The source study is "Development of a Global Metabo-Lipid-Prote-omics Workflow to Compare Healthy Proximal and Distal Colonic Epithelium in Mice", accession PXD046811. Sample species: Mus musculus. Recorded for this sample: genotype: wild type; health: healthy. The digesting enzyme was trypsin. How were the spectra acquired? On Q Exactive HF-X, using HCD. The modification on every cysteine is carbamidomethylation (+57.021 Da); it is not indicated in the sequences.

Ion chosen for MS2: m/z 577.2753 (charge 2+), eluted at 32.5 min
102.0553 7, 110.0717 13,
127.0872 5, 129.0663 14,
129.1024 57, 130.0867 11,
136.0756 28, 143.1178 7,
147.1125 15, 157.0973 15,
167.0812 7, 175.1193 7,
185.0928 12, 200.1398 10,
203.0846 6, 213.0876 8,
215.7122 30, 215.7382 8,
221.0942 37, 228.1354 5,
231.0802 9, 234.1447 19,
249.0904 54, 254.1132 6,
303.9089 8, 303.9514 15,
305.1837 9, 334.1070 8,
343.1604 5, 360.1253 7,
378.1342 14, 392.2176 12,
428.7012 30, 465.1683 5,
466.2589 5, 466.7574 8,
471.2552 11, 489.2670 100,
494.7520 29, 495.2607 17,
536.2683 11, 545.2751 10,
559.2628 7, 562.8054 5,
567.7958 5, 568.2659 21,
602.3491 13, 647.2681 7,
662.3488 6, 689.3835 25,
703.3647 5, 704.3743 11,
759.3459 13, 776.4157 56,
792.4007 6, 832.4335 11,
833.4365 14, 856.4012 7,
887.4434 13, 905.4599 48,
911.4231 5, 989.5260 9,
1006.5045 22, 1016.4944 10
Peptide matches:
  M[Oxidation]TESSLPSASK [99%]
PTMs: oxidation on M1 | Chemical formula: C46H80N12O20S | Theoretical neutral mass: 1152.5333 Da | Precursor mass error: +2.4 ppm | Matched intensity: 63% | Bonds covered: 10 of 10 | From protein: Myosin-11 (Myh11, O08638) | Protein positions: 634-644 | Species: Mus musculus | Order not fixed by the main ion series: none
Interpreted peaks:
- 147.11: y1
- 234.14: y2
- 305.18: y3
- 392.22: y4
- 489.27: y5
- 602.35: y6
- 689.38: y7
- 776.42: y8
- 905.46: y9
- 1006.50: y10
- 249.09: b2
- 378.13: b3
- 465.17: b4
- 129.10: y1-H2O
- 130.09: y1-NH3
- 471.26: y5-H2O
- 887.44: y9-H2O
- 494.75: y10-H2O++
- 185.09: b2-CH4SO
- 231.08: b2-H2O
- 360.13: b3-H2O
- 647.27: b6-H2O
- 856.40: b9-CH4SO
- 221.09: a2
- 545.28: prec-CH4SO++
- 568.27: prec-H2O++
- 343.16: internal-PSAS
- 102.06: imm. E